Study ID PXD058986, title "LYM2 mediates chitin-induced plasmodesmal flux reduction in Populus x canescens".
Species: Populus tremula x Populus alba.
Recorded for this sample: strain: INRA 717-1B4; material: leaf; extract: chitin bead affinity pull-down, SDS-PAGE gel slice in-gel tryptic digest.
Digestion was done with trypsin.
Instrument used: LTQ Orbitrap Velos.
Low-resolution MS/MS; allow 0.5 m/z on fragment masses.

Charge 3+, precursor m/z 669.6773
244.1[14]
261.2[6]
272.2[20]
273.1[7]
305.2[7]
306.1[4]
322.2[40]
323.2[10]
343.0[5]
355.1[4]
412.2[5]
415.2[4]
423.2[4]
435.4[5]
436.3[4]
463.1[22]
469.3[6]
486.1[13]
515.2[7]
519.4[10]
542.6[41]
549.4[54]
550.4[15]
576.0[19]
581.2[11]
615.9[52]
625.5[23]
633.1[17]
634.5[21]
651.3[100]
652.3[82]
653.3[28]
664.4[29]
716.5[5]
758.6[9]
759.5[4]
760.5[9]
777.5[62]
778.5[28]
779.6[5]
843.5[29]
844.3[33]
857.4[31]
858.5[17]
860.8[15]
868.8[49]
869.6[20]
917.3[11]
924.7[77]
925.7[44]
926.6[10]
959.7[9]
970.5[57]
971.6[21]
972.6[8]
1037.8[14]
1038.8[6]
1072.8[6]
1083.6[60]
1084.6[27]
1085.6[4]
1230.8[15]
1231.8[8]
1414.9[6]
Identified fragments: y(2) = 322.2 | y(3) = 435.4 | y(4) = 549.4 | y(5) = 664.4 | y(6) = 777.5 | y(7) = 924.7 | y(7)(2+) = 463.1 | y(8) = 1037.8 | y(8)(2+) = 519.4 | y(9)(2+) = 576.0 | y(10)(2+) = 625.5 | y(14)(2+) = 868.8 | b(2) = 272.2 | b(4) = 515.2 | b(7) = 857.4 | b(8) = 970.5 | b(8)(2+) = 486.1 | b(9) = 1083.6 | b(9)(2+) = 542.6 | b(10) = 1230.8 | b(10)(2+) = 615.9 | b(14)(2+) = 843.5 | b(15)(2+) = 917.3 | y(2)-NH3 = 305.2 | y(6)-NH3 = 760.5 | a(2) = 244.1 | y(4) iso1 = 550.4 | y(6) iso1 = 778.5 | b(7) iso1 = 858.5 | y(7) iso1 = 925.7 | b(8) iso1 = 971.6 | y(8) iso1 = 1038.8 | b(9) iso1 = 1084.6
Suggested sequence: [+57.0215]-DVNEQDVLLFIDNIFR
Reliability: 0.45
Other candidates: D[+57.0215]VNEQDVLLFIDNIFR (confidence 0.20)